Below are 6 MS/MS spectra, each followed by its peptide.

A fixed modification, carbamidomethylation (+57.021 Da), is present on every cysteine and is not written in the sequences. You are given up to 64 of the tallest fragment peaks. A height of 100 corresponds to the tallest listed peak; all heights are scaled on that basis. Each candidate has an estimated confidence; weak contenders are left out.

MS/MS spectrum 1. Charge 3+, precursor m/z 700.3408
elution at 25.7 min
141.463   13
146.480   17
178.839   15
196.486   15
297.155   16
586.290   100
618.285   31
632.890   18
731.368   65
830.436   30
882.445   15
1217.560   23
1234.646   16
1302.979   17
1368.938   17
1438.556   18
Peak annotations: 586.290 b5, 731.368 y6, 618.285 y5, 830.436 y7, 1217.560 y11, 297.155 int. PAQ, 882.445 b8
Proposed sequence: RNESVPAQSGDQVLEEANR
Reliability: good
Backbone bonds with an ion: 5 of 18
Species: Caenorhabditis elegans
Observed mass: 2098.001 Da

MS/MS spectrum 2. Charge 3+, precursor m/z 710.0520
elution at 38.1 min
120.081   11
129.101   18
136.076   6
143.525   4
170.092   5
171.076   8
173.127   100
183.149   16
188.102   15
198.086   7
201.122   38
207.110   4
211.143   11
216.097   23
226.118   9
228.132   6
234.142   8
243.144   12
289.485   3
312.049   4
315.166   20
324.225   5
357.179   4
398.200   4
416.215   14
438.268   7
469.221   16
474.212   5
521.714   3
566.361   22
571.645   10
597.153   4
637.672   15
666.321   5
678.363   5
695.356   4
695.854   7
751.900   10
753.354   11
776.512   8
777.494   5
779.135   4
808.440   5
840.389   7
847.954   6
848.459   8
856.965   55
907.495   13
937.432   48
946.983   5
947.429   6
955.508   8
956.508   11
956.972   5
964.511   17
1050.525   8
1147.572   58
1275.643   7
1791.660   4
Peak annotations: 173.127 a2, 1147.572 y11, 856.965 y16²⁺, 937.432 y9, 201.122 b2, 216.097 int. NT, 566.361 int. PILNK, 315.166 b3, 129.101 y1-H2O, 964.511 y18²⁺, 183.149 int. PI-CO, 469.221 y9²⁺, 188.102 int. NT-CO, 416.215 b4, 907.495 y17²⁺, 243.144 int. NK, 211.143 int. PI, 753.354 y7, 120.081 imm F, 751.900 y14²⁺, 848.459 y16-NH3²⁺, 234.142 y2, 955.508 y18-H2O²⁺, 1050.525 y10, 840.389 y8, 438.268 int. PILN, 198.086 int. NT-H2O, 847.954 y16-H2O²⁺, 228.132 int. IN, 808.440 y15²⁺, 666.321 y6, 324.225 int. PIL, 695.356 y13²⁺, 398.200 b4-H2O
Proposed sequence: SINTPILNKPLPSSGNNFSK
Reliability: firm
Backbone bonds with an ion: 13 of 19
Species: Caenorhabditis elegans
Observed mass: 2127.134 Da

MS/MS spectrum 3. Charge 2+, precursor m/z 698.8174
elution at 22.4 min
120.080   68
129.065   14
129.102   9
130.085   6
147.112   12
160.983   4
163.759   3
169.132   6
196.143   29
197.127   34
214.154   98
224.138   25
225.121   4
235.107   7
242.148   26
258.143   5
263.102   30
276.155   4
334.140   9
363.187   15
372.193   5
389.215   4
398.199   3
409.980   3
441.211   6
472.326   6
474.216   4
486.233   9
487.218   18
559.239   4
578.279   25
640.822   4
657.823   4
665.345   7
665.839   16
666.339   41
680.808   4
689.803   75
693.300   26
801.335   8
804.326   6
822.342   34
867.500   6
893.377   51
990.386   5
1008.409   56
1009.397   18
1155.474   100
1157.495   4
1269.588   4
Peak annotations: 1155.474 y10, 214.154 a2, 689.803 parent-H2O²⁺, 120.080 imm F, 1008.409 y9, 893.377 y8, 822.342 y7, 263.102 int. FD, 693.300 y6, 242.148 b2, 578.279 y5, 224.138 b2-H2O, 487.218 b4-NH3, 363.187 y3, 147.112 y1, 486.233 b4-H2O, 129.102 y1-H2O, 334.140 int. FDA, 801.335 b7-H2O, 235.107 int. FD-CO, 130.085 y1-NH3, 804.326 y7-H2O, 372.193 b3-NH3, 990.386 y9-H2O, 258.143 y2-H2O, 276.155 y2, 389.215 b3, 474.216 y4-NH3, 225.121 b2-NH3
Proposed sequence: QIFDAEDSQSEK
Reliability: firm
Backbone bonds with an ion: 9 of 11
Species: Caenorhabditis elegans
Observed mass: 1395.620 Da

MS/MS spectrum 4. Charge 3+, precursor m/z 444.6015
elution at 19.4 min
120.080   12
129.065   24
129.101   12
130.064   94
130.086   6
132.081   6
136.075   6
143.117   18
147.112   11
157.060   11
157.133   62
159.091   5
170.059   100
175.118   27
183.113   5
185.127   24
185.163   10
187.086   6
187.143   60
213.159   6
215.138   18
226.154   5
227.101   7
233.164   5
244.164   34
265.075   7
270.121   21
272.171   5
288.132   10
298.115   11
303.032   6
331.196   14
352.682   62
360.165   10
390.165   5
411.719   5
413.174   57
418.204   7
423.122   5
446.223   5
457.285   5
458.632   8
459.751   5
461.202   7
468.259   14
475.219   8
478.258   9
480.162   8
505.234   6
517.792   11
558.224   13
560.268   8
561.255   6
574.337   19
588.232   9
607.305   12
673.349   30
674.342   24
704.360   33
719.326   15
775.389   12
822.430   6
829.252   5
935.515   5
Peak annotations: 157.133 a2, 175.118 y1, 185.127 b2, 574.337 y10²⁺, 468.259 y8²⁺, 517.792 y9²⁺, 822.430 y7, 272.171 y2, 411.719 y7²⁺, 459.751 y8-NH3²⁺, 935.515 y8, 457.285 y4
Proposed sequence: AILVINNHGKPR
Reliability: firm
Backbone bonds with an ion: 7 of 11
Species: Caenorhabditis elegans
Observed mass: 1330.783 Da

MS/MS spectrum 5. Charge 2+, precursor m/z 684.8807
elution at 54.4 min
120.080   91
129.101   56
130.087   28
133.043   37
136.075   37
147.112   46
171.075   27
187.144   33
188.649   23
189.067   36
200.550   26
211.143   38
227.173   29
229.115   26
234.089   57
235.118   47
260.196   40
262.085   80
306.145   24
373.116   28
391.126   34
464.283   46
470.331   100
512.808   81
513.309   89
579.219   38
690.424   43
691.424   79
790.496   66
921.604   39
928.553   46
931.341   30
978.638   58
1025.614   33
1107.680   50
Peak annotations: 470.331 y4, 262.085 b2, 978.638 y9, 234.089 a2, 129.101 y1-H2O, 1107.680 y10, 147.112 y1, 260.196 y2, 921.604 y8, 133.043 a1, 391.126 b3, 373.116 b3-H2O, 130.087 y1-NH3
Proposed sequence: CTEGPLQLPLLK
Reliability: firm
Backbone bonds with an ion: 6 of 11
Species: Caenorhabditis elegans
Observed mass: 1367.747 Da

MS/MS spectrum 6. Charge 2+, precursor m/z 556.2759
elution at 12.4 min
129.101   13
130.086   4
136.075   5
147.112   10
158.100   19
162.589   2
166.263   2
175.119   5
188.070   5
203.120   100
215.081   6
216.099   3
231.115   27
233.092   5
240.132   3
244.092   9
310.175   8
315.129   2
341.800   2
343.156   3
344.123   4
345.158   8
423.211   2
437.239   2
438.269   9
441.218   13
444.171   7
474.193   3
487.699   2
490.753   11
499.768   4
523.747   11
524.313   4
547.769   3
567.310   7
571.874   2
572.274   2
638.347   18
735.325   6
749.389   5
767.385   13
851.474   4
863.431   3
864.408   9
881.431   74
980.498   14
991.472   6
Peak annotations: 203.120 a2, 881.431 y7, 231.115 b2, 638.347 y5, 980.498 y8, 129.101 y1-H2O, 767.385 y6, 441.218 y7²⁺, 490.753 y8²⁺, 147.112 y1, 864.408 y7-NH3, 244.092 int. NE, 438.269 y3, 345.158 b3, 310.175 y2, 444.171 int. NEAE, 567.310 y4, 136.075 imm Y, 130.086 y1-NH3, 315.129 int. NEA
Proposed sequence: MVNEAEKYK
Reliability: firm
Backbone bonds with an ion: 8 of 8
Species: Caenorhabditis elegans
Observed mass: 1110.537 Da

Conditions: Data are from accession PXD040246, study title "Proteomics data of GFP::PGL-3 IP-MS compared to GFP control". Organism of origin: Caenorhabditis elegans. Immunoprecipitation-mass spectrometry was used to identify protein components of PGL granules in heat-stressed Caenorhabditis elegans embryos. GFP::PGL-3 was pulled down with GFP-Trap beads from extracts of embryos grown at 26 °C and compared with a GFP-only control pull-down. Sample conditions: material: embryos; treatment: heat stress (26 °C); extract: GFP-Trap immunoprecipitation. Protein cleavage by trypsin. Instrument and fragmentation method: Orbitrap Exploris 480, HCD.